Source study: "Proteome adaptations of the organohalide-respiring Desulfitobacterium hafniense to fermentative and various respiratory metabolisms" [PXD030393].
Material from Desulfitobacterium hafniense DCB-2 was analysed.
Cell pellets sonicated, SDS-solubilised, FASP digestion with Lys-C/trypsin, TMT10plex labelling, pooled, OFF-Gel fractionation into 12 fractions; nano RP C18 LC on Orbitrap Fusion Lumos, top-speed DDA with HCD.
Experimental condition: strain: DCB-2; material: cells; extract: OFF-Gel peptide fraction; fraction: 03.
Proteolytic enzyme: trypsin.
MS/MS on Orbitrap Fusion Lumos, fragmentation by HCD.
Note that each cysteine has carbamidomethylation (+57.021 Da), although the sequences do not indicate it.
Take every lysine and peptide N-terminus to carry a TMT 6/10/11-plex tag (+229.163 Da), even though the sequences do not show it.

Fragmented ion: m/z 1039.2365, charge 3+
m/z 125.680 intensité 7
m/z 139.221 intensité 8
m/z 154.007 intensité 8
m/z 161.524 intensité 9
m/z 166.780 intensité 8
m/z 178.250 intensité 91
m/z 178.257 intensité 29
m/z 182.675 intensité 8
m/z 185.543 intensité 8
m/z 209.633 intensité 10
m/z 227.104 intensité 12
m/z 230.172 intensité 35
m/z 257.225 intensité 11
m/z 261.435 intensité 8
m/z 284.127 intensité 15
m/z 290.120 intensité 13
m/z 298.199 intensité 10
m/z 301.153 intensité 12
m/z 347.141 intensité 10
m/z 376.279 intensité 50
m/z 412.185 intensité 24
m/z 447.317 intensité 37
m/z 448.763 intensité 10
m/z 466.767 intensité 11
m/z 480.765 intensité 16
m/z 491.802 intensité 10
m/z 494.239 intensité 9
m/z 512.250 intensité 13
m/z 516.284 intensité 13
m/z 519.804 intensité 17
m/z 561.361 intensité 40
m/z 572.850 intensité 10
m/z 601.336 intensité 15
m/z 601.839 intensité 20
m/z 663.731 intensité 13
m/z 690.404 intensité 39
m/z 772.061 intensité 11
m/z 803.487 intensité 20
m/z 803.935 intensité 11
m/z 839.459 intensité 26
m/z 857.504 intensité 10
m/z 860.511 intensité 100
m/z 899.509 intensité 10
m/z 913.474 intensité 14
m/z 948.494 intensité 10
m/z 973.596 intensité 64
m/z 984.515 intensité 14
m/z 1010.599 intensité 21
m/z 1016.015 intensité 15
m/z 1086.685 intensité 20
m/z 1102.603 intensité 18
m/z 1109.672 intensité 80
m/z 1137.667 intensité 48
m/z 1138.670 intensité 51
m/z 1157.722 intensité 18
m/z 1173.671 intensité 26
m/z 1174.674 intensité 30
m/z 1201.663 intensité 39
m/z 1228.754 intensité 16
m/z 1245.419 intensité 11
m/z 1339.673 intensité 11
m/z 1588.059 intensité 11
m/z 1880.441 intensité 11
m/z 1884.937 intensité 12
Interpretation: RGELM[+15.9949]QAAVPEGQGAM[+15.9949]AAILGLENAK
Confidence in the match: 99%
PTMs: oxidation on M5 and oxidation on M16
Error: +9.8 ppm
Intensity explained: 56%
Bond coverage: 14 of 25
Organism: Desulfitobacterium hafniense
Order not fixed by the main ion series: R1-Q6, P10-M16
Assignments:
m/z 125.680 intensité 7 [n/a]
m/z 139.221 intensité 8 [n/a]
m/z 154.007 intensité 8 [n/a]
m/z 161.524 intensité 9 [n/a]
m/z 166.780 intensité 8 [n/a]
m/z 178.250 intensité 91 [n/a]
m/z 178.257 intensité 29 [n/a]
m/z 182.675 intensité 8 [n/a]
m/z 185.543 intensité 8 [n/a]
m/z 209.633 intensité 10 [n/a]
m/z 227.104 intensité 12 [n/a]
m/z 230.172 intensité 35 [tag ion]
m/z 257.225 intensité 11 [n/a]
m/z 261.435 intensité 8 [n/a]
m/z 284.127 intensité 15 [int PEG]
m/z 290.120 intensité 13 [int AM[+15.9949]A]
m/z 298.199 intensité 10 [n/a]
m/z 301.153 intensité 12 [n/a]
m/z 347.141 intensité 10 [int M[+15.9949]QA]
m/z 376.279 intensité 50 [y1]
m/z 412.185 intensité 24 [int PEGQ]
m/z 447.317 intensité 37 [y2]
m/z 448.763 intensité 10 [n/a]
m/z 466.767 intensité 11 [n/a]
m/z 480.765 intensité 16 [b6++]
m/z 491.802 intensité 10 [n/a]
m/z 494.239 intensité 9 [n/a]
m/z 512.250 intensité 13 [n/a]
m/z 516.284 intensité 13 [b7++]
m/z 519.804 intensité 17 [n/a]
m/z 561.361 intensité 40 [y3]
m/z 572.850 intensité 10 [n/a]
m/z 601.336 intensité 15 [b9++]
m/z 601.839 intensité 20 [b9++ iso1]
m/z 663.731 intensité 13 [n/a]
m/z 690.404 intensité 39 [y4]
m/z 772.061 intensité 11 [n/a]
m/z 803.487 intensité 20 [y5]
m/z 803.935 intensité 11 [n/a]
m/z 839.459 intensité 26 [n/a]
m/z 857.504 intensité 10 [n/a]
m/z 860.511 intensité 100 [y6]
m/z 899.509 intensité 10 [n/a]
m/z 913.474 intensité 14 [n/a]
m/z 948.494 intensité 10 [n/a]
m/z 973.596 intensité 64 [y7]
m/z 984.515 intensité 14 [n/a]
m/z 1010.599 intensité 21 [n/a]
m/z 1016.015 intensité 15 [n/a]
m/z 1086.685 intensité 20 [y8]
m/z 1102.603 intensité 18 [b8]
m/z 1109.672 intensité 80 [n/a]
m/z 1137.667 intensité 48 [b9-CH4SO]
m/z 1138.670 intensité 51 [b9-CH4SO iso1]
m/z 1157.722 intensité 18 [y9]
m/z 1173.671 intensité 26 [a9]
m/z 1174.674 intensité 30 [a9 iso1]
m/z 1201.663 intensité 39 [b9]
m/z 1228.754 intensité 16 [y10]
m/z 1245.419 intensité 11 [n/a]
m/z 1339.673 intensité 11 [n/a]
m/z 1588.059 intensité 11 [n/a]
m/z 1880.441 intensité 11 [n/a]
m/z 1884.937 intensité 12 [n/a]